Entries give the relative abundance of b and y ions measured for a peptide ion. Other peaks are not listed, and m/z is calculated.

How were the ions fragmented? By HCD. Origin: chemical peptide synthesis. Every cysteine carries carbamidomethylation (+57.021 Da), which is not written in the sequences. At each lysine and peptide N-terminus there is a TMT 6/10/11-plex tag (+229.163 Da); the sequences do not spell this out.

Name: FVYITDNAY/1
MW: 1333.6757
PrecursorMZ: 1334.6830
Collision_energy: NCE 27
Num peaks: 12
377.239 18 b1
476.307 42 b2
583.236 1 y5
639.370 74 b3
696.320 1 y6
752.454 95 b4
853.502 38 b5
859.383 2 y7
958.452 2 y8
968.529 100 b6
1082.572 54 b7
1153.609 79 b8

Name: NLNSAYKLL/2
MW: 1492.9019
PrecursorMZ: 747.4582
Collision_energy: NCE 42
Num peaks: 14
344.213 100 b1
457.297 33 b2
571.340 35 b3
602.444 23 y3
625.369 27 b7++
658.372 33 b4
681.911 7 b8++
729.409 37 b5
765.507 17 y4
836.544 9 y5
892.473 23 b6
923.576 9 y6
1037.619 10 y7
1150.703 5 y8

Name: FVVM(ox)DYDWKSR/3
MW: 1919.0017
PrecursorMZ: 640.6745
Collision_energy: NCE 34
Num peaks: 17
175.119 22 y1
262.151 1 y2
310.208 2 y3++
377.239 12 b1
403.248 93 y4++
460.761 6 y5++
476.307 14 b2
542.293 100 y6++
575.375 14 b3
599.806 4 y7++
722.411 1 b4
722.858 2 y9++
805.488 2 y4
837.438 9 b5
873.452 2 b10++
920.515 9 y5
1115.528 4 b7

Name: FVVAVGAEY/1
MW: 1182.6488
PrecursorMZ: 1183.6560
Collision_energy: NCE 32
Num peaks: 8
377.239 29 b1
476.307 51 b2
575.375 69 b3
646.413 100 b4
745.481 44 b5
802.502 28 b6
873.540 17 b7
1002.582 15 b8

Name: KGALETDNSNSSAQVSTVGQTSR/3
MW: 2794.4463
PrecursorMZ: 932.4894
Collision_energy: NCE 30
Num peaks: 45
175.119 11 y1
262.151 7 y2
294.218 3 b1++
322.728 2 b2++
358.247 11 b3++
363.199 11 y3
414.789 12 b4++
479.310 28 b5++
491.257 6 y4
529.834 9 b6++
548.279 51 y5
587.348 71 b7++
587.428 7 b1
644.369 27 b8++
647.347 20 y6
687.885 24 b9++
715.487 8 b3
744.907 31 b10++
748.395 24 y7
788.423 22 b11++
828.571 8 b4
831.939 16 b12++
835.427 100 y8
867.457 17 b13++
931.486 25 b14++
934.495 54 y9
957.613 13 b5
981.021 9 b15++
1024.537 3 b16++
1058.661 3 b6
1062.554 36 y10
1133.591 31 y11
1173.688 13 b7
1220.623 23 y12
1287.731 8 b8
1307.655 17 y13
1311.175 3 b22++
1374.763 5 b9
1421.698 9 y14
1488.806 4 b10
1508.730 4 y15
1622.773 6 y16
1733.907 2 b13
1737.800 1 y17
1838.848 2 y18

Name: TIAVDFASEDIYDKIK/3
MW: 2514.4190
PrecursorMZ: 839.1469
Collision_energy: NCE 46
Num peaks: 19
331.218 100 b1
376.276 54 y1
423.812 20 y3++
444.302 68 b2
481.326 2 y4++
489.360 23 y2
515.339 83 b3
562.858 3 y5++
614.407 22 b4
619.400 4 y6++
729.434 83 b5
846.618 11 y3
876.503 11 b6
947.540 6 b7
961.645 4 y4
1034.572 1 b8
1124.708 3 y5
1237.792 1 y6
1278.641 4 b10

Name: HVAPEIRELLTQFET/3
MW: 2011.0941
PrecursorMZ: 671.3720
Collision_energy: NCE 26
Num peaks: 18
120.066 6 y1
249.108 4 y2
269.171 2 b3++
367.229 2 b1
396.177 4 y3
466.298 2 b2
516.811 1 b7++
524.235 1 y4
537.335 7 b3
581.333 2 b8++
625.283 1 y5
637.875 11 b9++
694.417 35 b10++
744.940 23 b11++
763.430 2 b5
808.970 100 b12++
882.504 47 b13++
947.025 19 b14++